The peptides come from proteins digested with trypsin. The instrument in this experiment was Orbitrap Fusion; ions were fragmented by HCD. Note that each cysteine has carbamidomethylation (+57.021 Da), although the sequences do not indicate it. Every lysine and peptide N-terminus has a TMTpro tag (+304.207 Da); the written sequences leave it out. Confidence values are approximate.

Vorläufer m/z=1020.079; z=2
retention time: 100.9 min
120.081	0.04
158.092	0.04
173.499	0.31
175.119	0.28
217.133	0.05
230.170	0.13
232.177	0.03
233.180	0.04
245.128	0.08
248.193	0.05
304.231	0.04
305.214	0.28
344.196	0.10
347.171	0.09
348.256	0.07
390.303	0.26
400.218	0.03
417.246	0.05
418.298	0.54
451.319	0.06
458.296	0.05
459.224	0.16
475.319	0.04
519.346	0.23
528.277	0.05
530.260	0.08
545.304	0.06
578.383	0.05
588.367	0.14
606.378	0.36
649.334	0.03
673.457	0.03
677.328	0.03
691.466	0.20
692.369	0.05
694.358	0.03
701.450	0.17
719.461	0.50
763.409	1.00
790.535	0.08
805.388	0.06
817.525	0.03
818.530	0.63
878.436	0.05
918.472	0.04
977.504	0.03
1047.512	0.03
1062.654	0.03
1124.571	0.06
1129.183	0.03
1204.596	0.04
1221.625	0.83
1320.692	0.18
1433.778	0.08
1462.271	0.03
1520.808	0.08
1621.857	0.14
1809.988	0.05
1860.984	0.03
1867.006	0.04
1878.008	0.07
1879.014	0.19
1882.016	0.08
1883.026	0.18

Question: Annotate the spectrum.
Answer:
- y1 +R, 175.12
- y3 +LE, 417.25
- y4 +Q, 545.30
- y5 +F, 692.37
- y6 +A, 763.41
- y7 +D, 878.44
- y8 +V, 977.50
- y9 +F, 1124.57
- y10 +P, 1221.63
- y11 +V, 1320.69
- y12 +L, 1433.78
- y13 +S, 1520.81
- y14 +T, 1621.86
- b1 +L, 418.30
- b2 +T, 519.35
- b3 +S, 606.38
- b4 +L, 719.46
- b5 +V, 818.53
- b7 +PF, 1062.65
- y1-NH3, 158.09
- y3-NH3, 400.22
- y4-NH3, 528.28
- y10-NH3, 1204.60
- b3-H2O, 588.37
- b4-H2O, 701.45
- a1, 390.30
- a3, 578.38
- a4, 691.47
- a5, 790.54
- int(PF-CO), 217.13
- int(PF), 245.13
- int(VPF), 344.20
- int(AFQ), 347.17
- int(PFVD), 459.22
- int(PFVDA), 530.26
- int(PFVDAF), 677.33
- imm(F), 120.08
- cleaved tag, 305.21

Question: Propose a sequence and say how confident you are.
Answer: LTSLVPFVDAFQLER (0.99)